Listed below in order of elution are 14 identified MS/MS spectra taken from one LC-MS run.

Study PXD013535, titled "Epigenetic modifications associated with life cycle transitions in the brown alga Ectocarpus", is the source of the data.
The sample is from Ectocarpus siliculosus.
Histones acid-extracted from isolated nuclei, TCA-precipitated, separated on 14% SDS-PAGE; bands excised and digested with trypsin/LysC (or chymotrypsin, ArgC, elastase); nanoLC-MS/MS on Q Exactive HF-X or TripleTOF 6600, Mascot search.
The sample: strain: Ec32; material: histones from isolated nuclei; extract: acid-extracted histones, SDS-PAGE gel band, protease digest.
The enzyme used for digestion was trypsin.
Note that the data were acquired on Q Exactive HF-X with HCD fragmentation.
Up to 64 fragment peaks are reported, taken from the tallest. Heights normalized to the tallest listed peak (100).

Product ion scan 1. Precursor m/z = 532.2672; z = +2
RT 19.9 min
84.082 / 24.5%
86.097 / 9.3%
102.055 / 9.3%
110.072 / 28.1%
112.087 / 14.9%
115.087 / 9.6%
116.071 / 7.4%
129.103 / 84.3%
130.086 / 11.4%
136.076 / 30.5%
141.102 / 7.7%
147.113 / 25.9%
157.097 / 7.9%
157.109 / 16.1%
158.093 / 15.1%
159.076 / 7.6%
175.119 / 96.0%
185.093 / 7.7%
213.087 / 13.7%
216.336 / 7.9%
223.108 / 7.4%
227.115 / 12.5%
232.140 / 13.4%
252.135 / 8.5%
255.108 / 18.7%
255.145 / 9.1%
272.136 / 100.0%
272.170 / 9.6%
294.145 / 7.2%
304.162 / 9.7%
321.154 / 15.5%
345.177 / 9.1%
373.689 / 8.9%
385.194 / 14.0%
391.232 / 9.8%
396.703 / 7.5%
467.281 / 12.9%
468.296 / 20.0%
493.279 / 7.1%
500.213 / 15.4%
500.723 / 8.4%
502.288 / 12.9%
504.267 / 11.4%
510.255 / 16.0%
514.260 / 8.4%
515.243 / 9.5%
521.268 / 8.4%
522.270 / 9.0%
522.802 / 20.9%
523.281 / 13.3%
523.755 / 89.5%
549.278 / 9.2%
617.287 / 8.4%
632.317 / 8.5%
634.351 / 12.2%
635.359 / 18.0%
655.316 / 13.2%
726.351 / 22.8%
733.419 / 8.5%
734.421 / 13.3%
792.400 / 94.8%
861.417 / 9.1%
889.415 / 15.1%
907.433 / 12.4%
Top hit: RDPTNAAYR (99%)
Bond coverage: 5 of 8 | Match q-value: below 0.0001 | Neutral mass: 1062.520 Da
Fragment annotation:
mz,ion
112.09,immonium R-NH3
136.08,immonium Y
157.11,y1-H2O
158.09,y1-NH3
175.12,y1
185.09,DP-CO internal
213.09,DP internal
255.11,b2-NH3
272.14,b2
321.15,y2-NH3
396.70,y7²⁺
523.76,prec-NH3²⁺
655.32,b6
726.35,b7
792.40,y7
861.42,a8
889.42,b8
907.43,y8

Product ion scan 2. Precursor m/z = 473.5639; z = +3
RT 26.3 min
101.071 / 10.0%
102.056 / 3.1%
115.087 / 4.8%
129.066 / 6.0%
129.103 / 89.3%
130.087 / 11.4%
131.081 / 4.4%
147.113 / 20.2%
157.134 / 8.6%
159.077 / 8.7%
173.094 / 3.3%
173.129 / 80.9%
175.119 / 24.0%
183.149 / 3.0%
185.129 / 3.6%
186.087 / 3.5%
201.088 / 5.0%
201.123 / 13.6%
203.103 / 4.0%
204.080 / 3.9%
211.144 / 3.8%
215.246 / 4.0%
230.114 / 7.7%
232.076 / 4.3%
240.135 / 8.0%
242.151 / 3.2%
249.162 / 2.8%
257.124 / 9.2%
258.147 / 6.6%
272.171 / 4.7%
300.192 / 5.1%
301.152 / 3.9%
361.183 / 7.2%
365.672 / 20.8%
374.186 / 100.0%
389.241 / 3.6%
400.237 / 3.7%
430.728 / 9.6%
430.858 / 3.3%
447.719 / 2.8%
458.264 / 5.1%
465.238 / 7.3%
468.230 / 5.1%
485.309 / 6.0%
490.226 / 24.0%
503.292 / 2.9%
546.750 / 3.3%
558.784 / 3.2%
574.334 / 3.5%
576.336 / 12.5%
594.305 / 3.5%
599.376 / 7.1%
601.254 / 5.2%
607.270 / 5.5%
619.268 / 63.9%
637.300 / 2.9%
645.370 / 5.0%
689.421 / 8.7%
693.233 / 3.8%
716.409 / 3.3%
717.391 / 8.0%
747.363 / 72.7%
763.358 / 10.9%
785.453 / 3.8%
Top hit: AC[Carbamidomethyl]AEAMGKDPAAVK (90%)
Bond coverage: 5 of 13 | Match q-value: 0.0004 | Neutral mass: 1417.670 Da
Fragment annotation:
mz,ion
102.06,immonium E
129.10,y1-H2O
130.09,y1-NH3
147.11,y1
204.08,a2
232.08,b2
300.19,y3-NH3
485.31,y5
558.78,y11²⁺
594.31,y12²⁺
785.45,y8

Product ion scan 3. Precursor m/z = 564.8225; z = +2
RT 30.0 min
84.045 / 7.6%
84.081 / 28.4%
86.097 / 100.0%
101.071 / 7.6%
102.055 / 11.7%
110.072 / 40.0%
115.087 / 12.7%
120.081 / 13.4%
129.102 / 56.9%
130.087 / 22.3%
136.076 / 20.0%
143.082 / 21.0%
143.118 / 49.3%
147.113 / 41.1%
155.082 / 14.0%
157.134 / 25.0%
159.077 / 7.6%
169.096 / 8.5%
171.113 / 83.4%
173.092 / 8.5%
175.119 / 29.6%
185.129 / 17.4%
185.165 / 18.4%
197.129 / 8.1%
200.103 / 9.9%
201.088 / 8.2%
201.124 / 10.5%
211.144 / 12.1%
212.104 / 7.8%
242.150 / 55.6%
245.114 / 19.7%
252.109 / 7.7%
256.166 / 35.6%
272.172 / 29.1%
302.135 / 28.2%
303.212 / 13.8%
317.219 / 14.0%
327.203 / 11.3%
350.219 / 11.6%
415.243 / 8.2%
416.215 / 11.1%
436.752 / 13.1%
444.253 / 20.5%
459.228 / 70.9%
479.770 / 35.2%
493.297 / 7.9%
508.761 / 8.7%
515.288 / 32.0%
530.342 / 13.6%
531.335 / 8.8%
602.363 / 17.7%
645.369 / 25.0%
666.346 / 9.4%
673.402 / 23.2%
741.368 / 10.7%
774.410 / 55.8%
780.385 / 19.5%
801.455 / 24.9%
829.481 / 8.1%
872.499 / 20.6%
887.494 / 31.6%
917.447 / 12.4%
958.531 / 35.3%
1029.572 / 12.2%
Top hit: VAALEDNLRK (99%)
Bond coverage: 8 of 9 | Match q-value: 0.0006 | Neutral mass: 1127.630 Da
Fragment annotation:
mz,ion
84.05,immonium E-H2O
84.08,immonium K-NH3
86.10,immonium L/I
102.06,immonium E
115.09,AA-CO internal
129.10,y1-H2O
130.09,y1-NH3
143.08,AA internal
143.12,a2
147.11,y1
157.13,AL-CO internal
171.11,b2
185.13,AL internal
242.15,b3
256.17,AAL internal
303.21,y2
444.25,y7²⁺
479.77,y8²⁺
515.29,y9²⁺
530.34,y4
645.37,y5
774.41,y6
887.49,y7
958.53,y8
1029.57,y9

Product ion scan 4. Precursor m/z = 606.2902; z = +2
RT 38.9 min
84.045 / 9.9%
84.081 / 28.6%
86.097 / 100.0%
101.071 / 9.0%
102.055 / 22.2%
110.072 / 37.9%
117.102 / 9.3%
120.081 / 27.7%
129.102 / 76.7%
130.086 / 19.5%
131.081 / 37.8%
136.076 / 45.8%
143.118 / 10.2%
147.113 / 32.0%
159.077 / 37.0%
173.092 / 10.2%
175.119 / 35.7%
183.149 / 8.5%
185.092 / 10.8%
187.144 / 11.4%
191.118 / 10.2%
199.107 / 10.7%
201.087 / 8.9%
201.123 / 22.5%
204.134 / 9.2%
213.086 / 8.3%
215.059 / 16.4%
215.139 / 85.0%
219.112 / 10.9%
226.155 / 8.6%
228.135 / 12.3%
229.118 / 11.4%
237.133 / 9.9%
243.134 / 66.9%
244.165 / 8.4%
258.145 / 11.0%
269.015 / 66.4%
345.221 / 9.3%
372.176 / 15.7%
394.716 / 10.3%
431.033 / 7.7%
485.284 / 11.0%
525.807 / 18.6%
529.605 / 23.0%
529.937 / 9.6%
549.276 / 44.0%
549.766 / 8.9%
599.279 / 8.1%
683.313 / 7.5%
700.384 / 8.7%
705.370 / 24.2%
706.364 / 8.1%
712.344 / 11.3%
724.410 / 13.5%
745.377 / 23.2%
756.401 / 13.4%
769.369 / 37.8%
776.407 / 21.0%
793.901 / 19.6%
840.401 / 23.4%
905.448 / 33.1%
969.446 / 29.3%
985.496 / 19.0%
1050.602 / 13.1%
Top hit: LEEAGYGM[Oxidation]GLR (99%)
Bond coverage: 7 of 10 | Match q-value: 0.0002 | Neutral mass: 1210.566 Da
Fragment annotation:
mz,ion
84.05,immonium E-H2O
86.10,immonium L/I
102.06,immonium E
136.08,immonium Y
175.12,y1
215.14,a2
243.13,b2
345.22,y3
372.18,b3
485.28,y5-CH4SO
549.28,y5
705.37,y7-CH4SO
712.34,y6
769.37,y7
776.41,y8-CH4SO
840.40,y8
905.45,y9-CH4SO
969.45,y9

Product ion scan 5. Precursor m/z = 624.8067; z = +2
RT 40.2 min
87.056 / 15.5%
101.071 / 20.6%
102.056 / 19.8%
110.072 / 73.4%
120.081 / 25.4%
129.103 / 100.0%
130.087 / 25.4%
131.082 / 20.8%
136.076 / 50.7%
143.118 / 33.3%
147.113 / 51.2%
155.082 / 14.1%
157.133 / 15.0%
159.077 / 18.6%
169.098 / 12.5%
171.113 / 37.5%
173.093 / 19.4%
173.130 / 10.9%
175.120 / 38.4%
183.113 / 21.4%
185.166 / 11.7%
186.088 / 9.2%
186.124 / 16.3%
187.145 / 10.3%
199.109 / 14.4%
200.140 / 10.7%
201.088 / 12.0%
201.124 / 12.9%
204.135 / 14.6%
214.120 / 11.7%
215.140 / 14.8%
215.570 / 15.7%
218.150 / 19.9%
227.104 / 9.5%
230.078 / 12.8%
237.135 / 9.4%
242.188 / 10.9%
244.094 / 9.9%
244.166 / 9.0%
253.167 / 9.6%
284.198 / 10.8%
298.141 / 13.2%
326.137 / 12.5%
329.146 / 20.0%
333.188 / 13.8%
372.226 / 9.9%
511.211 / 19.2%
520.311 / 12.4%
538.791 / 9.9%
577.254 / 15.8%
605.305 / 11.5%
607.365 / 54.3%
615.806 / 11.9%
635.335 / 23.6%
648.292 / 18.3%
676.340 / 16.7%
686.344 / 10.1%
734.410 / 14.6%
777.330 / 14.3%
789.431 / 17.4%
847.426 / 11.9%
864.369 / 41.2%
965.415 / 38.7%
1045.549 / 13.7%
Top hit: GLLTSEAEDSAR (99%)
Bond coverage: 8 of 11 | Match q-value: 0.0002 | Neutral mass: 1247.599 Da
Fragment annotation:
mz,ion
102.06,immonium E
143.12,a2
171.11,b2
175.12,y1
284.20,b3
333.19,y3
577.25,y5
615.81,prec-H2O²⁺
648.29,y6
777.33,y7
864.37,y8
965.42,y9

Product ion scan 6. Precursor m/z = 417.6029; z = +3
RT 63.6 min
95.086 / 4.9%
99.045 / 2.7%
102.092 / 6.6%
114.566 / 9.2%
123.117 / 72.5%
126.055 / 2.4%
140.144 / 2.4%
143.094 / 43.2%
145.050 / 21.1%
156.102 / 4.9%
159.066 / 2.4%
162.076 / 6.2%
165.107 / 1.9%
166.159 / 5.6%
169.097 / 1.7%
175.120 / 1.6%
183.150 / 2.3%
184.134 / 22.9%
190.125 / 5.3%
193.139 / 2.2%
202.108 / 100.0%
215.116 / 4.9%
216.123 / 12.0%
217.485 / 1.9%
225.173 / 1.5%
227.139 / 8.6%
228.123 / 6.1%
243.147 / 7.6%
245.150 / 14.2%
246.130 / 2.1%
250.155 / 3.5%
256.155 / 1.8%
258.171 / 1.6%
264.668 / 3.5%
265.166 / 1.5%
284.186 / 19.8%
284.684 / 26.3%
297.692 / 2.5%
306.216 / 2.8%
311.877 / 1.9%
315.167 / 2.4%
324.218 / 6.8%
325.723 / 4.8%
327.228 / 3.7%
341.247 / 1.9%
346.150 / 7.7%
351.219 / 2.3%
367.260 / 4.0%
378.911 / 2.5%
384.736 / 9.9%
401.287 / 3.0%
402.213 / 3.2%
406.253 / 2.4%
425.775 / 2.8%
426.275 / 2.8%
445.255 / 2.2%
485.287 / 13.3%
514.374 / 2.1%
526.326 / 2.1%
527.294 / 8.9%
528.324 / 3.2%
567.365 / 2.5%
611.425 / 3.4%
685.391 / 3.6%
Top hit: RAIADIPIILR (90%)
Bond coverage: 5 of 10 | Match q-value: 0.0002 | Neutral mass: 1249.787 Da
Fragment annotation:
mz,ion
175.12,y1
306.22,y5²⁺
401.29,y3
514.37,y4
527.29,b5
611.43,y5

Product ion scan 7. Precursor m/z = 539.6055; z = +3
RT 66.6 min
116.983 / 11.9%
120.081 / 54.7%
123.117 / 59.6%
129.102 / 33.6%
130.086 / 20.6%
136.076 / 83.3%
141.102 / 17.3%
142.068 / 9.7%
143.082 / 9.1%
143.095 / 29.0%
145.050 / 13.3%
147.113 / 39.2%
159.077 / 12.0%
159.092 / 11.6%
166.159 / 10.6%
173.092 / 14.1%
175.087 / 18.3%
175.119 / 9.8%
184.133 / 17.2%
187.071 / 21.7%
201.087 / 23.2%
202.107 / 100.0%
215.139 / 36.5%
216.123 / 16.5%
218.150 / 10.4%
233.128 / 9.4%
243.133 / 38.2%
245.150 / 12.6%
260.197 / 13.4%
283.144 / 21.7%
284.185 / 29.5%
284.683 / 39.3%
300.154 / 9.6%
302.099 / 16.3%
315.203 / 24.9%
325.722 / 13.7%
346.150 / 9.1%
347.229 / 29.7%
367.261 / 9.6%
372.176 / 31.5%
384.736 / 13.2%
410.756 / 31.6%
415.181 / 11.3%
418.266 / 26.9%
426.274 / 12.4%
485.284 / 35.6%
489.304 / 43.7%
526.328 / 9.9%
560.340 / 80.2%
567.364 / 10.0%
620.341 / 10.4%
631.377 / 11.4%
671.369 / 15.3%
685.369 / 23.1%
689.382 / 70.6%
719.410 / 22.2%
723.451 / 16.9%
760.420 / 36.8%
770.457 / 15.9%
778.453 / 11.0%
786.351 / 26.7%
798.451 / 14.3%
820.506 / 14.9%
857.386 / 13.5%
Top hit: LEELGEDAAEAAASLK (99%)
Bond coverage: 11 of 15 | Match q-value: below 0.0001 | Neutral mass: 1615.795 Da
Fragment annotation:
mz,ion
129.10,y1-H2O
130.09,y1-NH3
147.11,y1
215.14,a2
243.13,b2
260.20,y2
300.15,ELG internal
302.10,GED internal
347.23,y3
372.18,b3
415.18,LGED internal
418.27,y4
489.30,y5
560.34,y6
671.37,y7-H2O
689.38,y7
760.42,y8
786.35,b7
857.39,b8

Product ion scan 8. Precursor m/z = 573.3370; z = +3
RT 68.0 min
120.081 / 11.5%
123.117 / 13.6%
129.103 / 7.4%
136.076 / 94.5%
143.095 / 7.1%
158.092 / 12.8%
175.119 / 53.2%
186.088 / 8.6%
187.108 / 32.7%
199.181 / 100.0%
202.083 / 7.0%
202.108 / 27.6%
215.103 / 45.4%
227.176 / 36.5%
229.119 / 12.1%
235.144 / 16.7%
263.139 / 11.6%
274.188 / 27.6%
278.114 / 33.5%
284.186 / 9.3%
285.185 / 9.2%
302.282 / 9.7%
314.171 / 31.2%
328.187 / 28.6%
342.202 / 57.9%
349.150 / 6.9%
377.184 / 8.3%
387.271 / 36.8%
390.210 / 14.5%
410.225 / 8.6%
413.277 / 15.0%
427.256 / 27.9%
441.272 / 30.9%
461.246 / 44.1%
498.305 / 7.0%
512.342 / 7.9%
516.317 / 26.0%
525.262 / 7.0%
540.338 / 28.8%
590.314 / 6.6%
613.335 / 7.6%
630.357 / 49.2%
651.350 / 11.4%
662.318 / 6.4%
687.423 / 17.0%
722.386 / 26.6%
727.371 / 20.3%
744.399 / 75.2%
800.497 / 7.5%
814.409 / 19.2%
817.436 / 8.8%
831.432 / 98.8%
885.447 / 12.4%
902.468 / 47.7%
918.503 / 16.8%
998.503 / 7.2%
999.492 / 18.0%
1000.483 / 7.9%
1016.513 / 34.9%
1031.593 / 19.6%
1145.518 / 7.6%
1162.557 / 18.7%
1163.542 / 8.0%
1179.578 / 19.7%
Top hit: ALESHLAPVLIIATNR (99%)
Bond coverage: 9 of 15 | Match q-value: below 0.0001 | Neutral mass: 1716.989 Da
Fragment annotation:
mz,ion
158.09,y1-NH3
175.12,y1
314.17,b3
390.21,y3
410.23,b8²⁺
461.25,y4
651.35,b6
687.42,y6
722.39,b7
800.50,y7
918.50,b9
1031.59,b10

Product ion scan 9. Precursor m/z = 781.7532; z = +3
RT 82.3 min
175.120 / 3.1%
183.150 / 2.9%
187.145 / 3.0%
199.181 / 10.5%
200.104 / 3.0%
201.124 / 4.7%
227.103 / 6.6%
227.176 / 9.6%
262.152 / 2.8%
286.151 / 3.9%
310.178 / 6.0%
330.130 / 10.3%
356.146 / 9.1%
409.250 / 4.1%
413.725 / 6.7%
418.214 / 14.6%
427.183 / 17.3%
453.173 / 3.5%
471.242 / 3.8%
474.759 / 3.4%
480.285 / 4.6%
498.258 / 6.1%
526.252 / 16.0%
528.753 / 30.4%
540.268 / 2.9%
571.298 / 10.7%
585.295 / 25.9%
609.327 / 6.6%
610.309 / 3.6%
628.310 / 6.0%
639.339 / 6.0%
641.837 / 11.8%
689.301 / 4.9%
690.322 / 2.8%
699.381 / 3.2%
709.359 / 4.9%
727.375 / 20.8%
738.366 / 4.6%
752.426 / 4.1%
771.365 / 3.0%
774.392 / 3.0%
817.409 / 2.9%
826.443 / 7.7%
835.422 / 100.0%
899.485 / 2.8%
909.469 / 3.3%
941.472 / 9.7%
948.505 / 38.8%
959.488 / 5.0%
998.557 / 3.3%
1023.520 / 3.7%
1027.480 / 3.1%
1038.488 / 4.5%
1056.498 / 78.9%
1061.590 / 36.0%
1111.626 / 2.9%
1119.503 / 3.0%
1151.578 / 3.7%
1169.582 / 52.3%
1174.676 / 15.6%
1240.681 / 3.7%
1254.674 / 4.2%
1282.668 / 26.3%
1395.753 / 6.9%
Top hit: ERPSGTVVDDIIILPEEAVYK (99%)
Bond coverage: 15 of 20 | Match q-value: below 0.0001 | Neutral mass: 2342.238 Da
Fragment annotation:
mz,ion
199.18,II-CO internal
201.12,TV internal
227.10,PE internal
227.18,II internal
286.15,b2
310.18,y2
330.13,VDD internal
356.15,PEE internal
409.25,y3
413.73,b8²⁺
418.21,y7²⁺
427.18,PEEA internal
471.24,b9²⁺
474.76,y8²⁺
480.29,y4
526.25,PEEAV internal
528.75,b10²⁺
585.30,b11²⁺
609.33,y5
628.31,b6
641.84,b12²⁺
699.38,a7
709.36,b7-H2O
727.38,b7
738.37,y6
817.41,y7-H2O
826.44,b8
835.42,y7
941.47,b9
948.51,y8
959.49,b18-NH3²⁺
1038.49,b10-H2O
1056.50,b10
1061.59,y9
1151.58,b11-H2O
1169.58,b11
1174.68,y10
1254.67,a12
1282.67,b12
1395.75,b13

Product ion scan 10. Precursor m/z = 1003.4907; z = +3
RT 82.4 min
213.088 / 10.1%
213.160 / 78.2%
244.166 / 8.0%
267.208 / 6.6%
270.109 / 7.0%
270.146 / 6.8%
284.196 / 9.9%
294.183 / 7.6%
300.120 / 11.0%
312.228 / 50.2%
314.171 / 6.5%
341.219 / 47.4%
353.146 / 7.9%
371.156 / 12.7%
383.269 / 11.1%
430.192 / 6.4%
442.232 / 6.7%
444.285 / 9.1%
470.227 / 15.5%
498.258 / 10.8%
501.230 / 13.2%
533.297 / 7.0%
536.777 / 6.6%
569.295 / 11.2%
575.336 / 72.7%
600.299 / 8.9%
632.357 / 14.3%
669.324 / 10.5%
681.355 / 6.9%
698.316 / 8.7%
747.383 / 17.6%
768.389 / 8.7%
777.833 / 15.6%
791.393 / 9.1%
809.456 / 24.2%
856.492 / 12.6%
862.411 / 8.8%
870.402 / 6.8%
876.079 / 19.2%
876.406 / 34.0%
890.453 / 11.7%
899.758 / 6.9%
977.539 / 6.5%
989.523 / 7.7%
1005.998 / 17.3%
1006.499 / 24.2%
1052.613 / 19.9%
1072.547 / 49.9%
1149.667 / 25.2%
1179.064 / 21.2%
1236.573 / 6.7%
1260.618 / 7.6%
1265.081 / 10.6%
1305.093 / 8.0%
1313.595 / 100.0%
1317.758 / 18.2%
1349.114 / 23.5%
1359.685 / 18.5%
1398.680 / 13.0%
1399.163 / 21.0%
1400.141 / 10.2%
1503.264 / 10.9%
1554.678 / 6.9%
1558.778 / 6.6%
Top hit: VLVAPGDSGSDERGPGGAWQPLDDVIMGGR (90%)
Bond coverage: 11 of 29 | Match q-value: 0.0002 | Neutral mass: 3007.450 Da
Fragment annotation:
mz,ion
213.16,b2
270.11,PGD internal
284.20,LVA internal
312.23,b3
383.27,b4
536.78,y10²⁺
632.36,y6
747.38,y7
862.41,y8
1006.00,y19²⁺
1006.50,y19²⁺ M+1
1072.55,y10
1179.06,y23²⁺
1236.57,y24²⁺
1265.08,y25²⁺
1305.09,y26-NH3²⁺
1313.60,y26²⁺
1349.11,y27²⁺

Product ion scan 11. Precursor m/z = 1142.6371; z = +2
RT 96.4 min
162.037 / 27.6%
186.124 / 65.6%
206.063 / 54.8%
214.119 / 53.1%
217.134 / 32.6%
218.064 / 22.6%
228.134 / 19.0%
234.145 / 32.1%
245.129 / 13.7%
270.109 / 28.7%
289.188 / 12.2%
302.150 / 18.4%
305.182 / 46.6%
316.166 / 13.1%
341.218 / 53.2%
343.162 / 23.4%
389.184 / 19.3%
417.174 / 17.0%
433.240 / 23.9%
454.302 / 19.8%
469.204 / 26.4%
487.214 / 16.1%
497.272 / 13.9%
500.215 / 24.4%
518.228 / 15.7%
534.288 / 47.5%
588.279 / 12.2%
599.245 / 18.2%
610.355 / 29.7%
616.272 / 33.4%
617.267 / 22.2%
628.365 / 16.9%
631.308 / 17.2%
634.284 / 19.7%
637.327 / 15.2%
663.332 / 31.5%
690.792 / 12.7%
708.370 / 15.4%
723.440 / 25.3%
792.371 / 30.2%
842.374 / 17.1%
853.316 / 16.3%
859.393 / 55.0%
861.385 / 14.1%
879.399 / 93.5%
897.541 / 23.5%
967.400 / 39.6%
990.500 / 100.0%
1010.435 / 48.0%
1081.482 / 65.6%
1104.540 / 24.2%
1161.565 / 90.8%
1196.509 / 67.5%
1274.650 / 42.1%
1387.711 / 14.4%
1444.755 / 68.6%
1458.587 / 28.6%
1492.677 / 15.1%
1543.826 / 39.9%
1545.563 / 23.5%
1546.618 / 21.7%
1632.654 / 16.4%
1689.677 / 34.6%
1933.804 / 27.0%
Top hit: IINISSIVGLIGNPGQANYAAAK (99%)
Bond coverage: 13 of 22 | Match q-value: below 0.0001 | Neutral mass: 2283.260 Da
Fragment annotation:
mz,ion
214.12,AAA internal
289.19,y3
341.22,b3
454.30,b4
610.36,b6-H2O
628.37,b6
637.33,y6
708.37,y7
723.44,b7-H2O
897.54,b9
990.50,y10
1104.54,y11
1161.57,y12
1274.65,y13
1444.76,y15
1543.83,y16

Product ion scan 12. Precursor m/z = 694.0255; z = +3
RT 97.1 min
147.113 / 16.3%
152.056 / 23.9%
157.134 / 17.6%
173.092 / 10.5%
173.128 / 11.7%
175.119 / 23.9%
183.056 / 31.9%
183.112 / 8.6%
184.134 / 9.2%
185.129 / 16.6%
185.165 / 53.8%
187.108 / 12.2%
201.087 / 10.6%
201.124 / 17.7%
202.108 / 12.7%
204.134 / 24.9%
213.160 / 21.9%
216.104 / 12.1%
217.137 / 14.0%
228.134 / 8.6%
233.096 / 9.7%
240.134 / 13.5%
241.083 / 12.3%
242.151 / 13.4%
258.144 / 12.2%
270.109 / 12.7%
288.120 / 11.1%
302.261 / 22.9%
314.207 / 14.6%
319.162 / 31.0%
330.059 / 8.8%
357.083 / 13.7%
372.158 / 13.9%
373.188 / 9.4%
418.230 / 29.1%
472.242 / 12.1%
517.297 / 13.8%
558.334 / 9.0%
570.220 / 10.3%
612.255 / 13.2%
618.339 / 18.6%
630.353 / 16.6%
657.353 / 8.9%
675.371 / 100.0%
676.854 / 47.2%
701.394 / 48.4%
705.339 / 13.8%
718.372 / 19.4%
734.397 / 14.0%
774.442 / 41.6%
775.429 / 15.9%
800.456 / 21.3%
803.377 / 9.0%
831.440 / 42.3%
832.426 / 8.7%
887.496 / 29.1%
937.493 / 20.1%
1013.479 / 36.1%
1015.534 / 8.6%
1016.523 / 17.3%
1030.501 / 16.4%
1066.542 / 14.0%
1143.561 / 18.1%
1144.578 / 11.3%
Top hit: LVTMLQQAEEYVGTVVDGK (99%)
Bond coverage: 13 of 18 | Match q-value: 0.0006 | Neutral mass: 2079.055 Da
Fragment annotation:
mz,ion
147.11,y1
185.17,a2
187.11,y2-NH3
204.13,y2
213.16,b2
240.13,VGT-H2O internal
258.14,VGT internal
314.21,b3
319.16,y3
373.19,MLQ internal
418.23,y4
517.30,y5
558.33,b5
618.34,y6
657.35,y7-H2O
675.37,y7
774.44,y8
937.49,y9
1066.54,y10
1143.56,b10

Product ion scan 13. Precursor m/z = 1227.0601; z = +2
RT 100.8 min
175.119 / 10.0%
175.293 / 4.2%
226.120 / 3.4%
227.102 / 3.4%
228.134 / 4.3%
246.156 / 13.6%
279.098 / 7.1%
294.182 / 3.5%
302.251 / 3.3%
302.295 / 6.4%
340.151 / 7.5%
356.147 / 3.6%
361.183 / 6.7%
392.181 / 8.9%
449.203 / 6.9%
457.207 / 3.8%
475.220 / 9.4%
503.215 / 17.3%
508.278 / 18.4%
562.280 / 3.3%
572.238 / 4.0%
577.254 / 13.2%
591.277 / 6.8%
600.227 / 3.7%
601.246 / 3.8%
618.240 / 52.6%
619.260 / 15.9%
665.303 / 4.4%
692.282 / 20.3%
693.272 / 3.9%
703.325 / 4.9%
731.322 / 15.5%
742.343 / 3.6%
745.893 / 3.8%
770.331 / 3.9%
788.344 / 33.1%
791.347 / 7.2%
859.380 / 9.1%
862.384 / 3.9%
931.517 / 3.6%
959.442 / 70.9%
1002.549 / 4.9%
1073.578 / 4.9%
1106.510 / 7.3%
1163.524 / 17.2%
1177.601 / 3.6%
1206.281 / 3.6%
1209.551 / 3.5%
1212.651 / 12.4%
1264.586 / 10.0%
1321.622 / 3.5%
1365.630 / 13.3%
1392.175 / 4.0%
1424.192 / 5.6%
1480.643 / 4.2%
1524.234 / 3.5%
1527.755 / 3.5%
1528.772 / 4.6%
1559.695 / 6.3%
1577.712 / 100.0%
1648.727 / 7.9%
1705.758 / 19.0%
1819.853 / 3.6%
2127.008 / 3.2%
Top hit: QDLYDLGAPDTTGFPAVDTDDAR (99%)
Bond coverage: 16 of 22 | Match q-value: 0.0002 | Neutral mass: 2452.106 Da
Fragment annotation:
mz,ion
175.12,y1
226.12,GAP internal
246.16,y2
279.10,YD internal
340.15,b3-NH3
361.18,y3
392.18,DLY internal
449.20,YDLG internal
503.22,b4-NH3
577.25,y5
618.24,b5-NH3
692.28,y6
731.32,b6-NH3
788.34,b7-NH3
791.35,y7
859.38,b8-NH3
862.38,y8
959.44,y9
1106.51,y10
1163.52,y11
1264.59,y12
1365.63,y13
1480.64,y14
1559.70,y15-H2O
1577.71,y15
1648.73,y16
1705.76,y17

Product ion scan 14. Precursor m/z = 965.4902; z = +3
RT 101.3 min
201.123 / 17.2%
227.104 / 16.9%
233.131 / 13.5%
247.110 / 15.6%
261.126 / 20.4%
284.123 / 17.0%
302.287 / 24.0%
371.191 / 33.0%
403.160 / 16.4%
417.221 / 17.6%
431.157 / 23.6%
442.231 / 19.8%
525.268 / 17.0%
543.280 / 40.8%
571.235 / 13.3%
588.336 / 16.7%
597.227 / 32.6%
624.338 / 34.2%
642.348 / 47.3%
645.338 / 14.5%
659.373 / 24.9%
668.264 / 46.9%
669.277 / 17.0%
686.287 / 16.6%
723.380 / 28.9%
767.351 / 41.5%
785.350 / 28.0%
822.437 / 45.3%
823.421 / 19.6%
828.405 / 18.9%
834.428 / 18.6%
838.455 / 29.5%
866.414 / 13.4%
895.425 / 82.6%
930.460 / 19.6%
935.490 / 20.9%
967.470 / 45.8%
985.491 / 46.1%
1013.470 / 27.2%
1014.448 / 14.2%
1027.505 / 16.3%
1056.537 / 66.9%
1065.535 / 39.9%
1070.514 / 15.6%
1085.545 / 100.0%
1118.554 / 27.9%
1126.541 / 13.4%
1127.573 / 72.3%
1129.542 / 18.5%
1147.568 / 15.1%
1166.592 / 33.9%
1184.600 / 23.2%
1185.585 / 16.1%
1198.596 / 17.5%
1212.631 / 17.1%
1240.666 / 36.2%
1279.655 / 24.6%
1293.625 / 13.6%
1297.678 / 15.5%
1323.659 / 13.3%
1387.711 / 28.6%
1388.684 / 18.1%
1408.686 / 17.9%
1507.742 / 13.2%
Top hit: VGVDVATPVTGPEADVM[Oxidation]LAAYYAAEVAAK (90%)
Bond coverage: 12 of 28 | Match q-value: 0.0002 | Neutral mass: 2893.449 Da
Fragment annotation:
mz,ion
201.12,y2-NH3
284.12,GPE internal
371.19,b4
588.34,y6
624.34,b7-H2O
642.35,b7
659.37,y7
822.44,y8
828.41,y16-NH3²⁺
838.46,b9
967.47,y9-H2O
985.49,y9
1056.54,y10
1118.55,y22-NH3²⁺
1127.57,y11
1240.67,y12
1387.71,y13
1408.69,b15
1507.74,b16